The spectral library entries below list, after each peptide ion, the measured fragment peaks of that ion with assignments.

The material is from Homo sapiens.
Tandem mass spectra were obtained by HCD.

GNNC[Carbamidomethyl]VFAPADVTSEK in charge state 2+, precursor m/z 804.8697
- 172.071 (5%) <b2>
- 269.087 (6%) <b3-NH3>
- 275.080 (8%) <internal NC[Carbamidomethyl]>
- 284.124 (6%) <internal PAD>
- 286.114 (9%) <b3>
- 300.155 (5%)
- 303.139 (8%)
- 318.177 (10%)
- 338.110 (6%)
- 354.177 (5%)
- 363.186 (6%) <y3>
- 371.196 (7%)
- 372.189 (5%)
- 373.171 (7%)
- 392.157 (7%)
- 409.183 (7%)
- 420.151 (9%)
- 429.120 (5%) <b4-NH3>
- 437.178 (10%)
- 446.144 (10%) <b4>
- 453.245 (5%)
- 454.202 (8%)
- 464.237 (12%) <y4>
- 500.190 (5%)
- 528.189 (7%) <b5-NH3>
- 560.507 (7%)
- 563.303 (9%) <y5>
- 647.336 (6%)
- 648.336 (8%)
- 748.378 (5%)
- 748.873 (7%)
- 751.844 (8%)
- 760.421 (21%)
- 786.403 (20%)
- 806.471 (8%)
- 846.420 (88%) <y8>
- 917.457 (50%) <y9>
- 1064.525 (100%) <y10>
- 1163.592 (27%) <y11>
- 1323.636 (6%)
Certainty: near certain, 99%

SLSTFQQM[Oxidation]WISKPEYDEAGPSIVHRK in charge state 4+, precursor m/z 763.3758
- 120.080 (16%) <F immonium>
- 129.102 (18%) <y1-H2O>
- 147.113 (6%) <y1>
- 165.102 (5%)
- 173.128 (74%) <a2>
- 201.123 (24%) <b2>
- 216.134 (7%) <internal SK>
- 218.150 (14%) <y5(3+)>
- 221.128 (5%)
- 227.103 (7%) <internal PE>
- 247.144 (5%)
- 276.134 (6%) <internal FQ>
- 303.214 (6%) <y2>
- 318.144 (7%)
- 331.234 (16%)
- 362.134 (40%)
- 387.134 (5%)
- 402.271 (10%)
- 418.757 (6%) <y7(2+)>
- 433.171 (100%)
- 440.271 (8%) <y3>
- 447.270 (8%) <y8(2+)>
- 505.195 (6%) <internal PEYD>
- 539.341 (10%) <y4>
- 546.255 (31%)
- 620.376 (9%)
- 739.468 (5%)
- 790.737 (5%)
- 799.401 (17%) <y14(2+)>
- 836.511 (12%) <y7>
- 893.531 (17%) <y8>
- 894.550 (8%)
- 906.982 (7%)
- 907.469 (9%)
- 938.530 (19%)
- 964.579 (7%) <y9>
- 1056.572 (9%)
- 1093.633 (6%)
- 1098.589 (6%)
- 1597.854 (11%)
Certainty: very likely, 90%